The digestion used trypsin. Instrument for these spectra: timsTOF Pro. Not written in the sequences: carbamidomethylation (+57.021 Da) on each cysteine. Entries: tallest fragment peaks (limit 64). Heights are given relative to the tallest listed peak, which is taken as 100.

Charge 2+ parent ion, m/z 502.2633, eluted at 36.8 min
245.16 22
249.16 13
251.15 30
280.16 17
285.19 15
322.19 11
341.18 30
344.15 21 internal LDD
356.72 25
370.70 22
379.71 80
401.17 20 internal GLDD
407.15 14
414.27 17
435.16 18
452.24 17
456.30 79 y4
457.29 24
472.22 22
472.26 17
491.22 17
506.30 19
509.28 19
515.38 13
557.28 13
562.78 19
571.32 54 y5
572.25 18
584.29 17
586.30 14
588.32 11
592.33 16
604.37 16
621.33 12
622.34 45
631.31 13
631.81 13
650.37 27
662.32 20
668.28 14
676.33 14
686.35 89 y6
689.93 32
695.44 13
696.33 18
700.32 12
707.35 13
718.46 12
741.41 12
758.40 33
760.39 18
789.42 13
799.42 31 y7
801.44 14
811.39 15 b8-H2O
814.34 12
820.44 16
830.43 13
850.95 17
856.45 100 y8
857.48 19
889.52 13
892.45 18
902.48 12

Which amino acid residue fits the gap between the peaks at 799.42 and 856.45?
They sit 57.03 apart, and that matches glycine (G) (residue mass 57.02).

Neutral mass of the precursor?
With 1.00728 as the proton mass, (m/z − 1.00728) × 2 = 1002.512 Da.

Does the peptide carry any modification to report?
No reportable modification.

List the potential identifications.
FGLDDPLAR
Reliability: 99%